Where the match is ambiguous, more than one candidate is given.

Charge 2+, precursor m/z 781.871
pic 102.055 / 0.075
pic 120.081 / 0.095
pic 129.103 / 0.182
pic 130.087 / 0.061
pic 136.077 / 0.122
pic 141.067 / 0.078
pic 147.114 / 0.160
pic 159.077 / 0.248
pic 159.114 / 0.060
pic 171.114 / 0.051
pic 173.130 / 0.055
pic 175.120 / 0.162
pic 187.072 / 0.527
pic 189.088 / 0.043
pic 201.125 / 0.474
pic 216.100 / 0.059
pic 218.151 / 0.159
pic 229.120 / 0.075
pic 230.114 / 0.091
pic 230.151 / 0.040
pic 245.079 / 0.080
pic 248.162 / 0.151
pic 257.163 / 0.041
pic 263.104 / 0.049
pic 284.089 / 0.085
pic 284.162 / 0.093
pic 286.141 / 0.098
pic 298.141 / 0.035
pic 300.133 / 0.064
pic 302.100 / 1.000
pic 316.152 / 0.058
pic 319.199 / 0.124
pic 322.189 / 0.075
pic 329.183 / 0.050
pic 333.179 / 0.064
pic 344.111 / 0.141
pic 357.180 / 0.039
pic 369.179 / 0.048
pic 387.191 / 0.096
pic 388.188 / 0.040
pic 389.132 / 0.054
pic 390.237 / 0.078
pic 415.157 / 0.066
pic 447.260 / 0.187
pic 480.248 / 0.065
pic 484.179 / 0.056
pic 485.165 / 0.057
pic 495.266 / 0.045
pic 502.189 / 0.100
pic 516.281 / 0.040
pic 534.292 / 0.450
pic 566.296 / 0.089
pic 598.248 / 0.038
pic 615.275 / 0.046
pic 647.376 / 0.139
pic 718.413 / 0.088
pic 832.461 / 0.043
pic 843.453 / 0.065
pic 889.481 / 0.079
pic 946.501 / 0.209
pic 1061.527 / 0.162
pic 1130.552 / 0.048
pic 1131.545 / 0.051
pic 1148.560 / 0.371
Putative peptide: GEDISDGGNAISGAATK (prob. 99%)
Modified residues: none | Formula: C62H103N19O28 | Calculated mass: 1561.7220 Da | Share of listed intensity explained: 70% | Cleavages seen: 15 of 16 | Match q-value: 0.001 | Measured neutral mass: 1561.727 Da | Cleavage: one end was not made by the enzyme
Peaks accounted for:
147.114	y1
248.162	y2
319.199	y3
390.237	y4
447.260	y5
534.292	y6
647.376	y7
718.413	y8
832.461	y9
889.481	y10
946.501	y11
1061.527	y12
1148.560	y13
187.072	b2
302.100	b3
129.103	y1-H2O
130.087	y1-NH3
230.151	y2-H2O
516.281	y6-H2O
1130.552	y13-H2O
1131.545	y13-NH3
284.089	b3-H2O
159.077	a2
173.130	int(IS-CO)
201.125	int(IS)
216.100	int(SGA)
229.120	int(DI)
245.079	int(ED)
298.141	int(DIS-H2O)
300.133	int(GGNA)
316.152	int(DIS)
329.183	int(AISG)
102.055	imm. E

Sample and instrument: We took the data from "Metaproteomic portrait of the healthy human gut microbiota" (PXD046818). Sample conditions: organism: human gut metagenome; material: feces; clinical group: healthy. Proteins were cut into peptides with trypsin. Instrument used: orbitrap. Fragmentation used: HCD.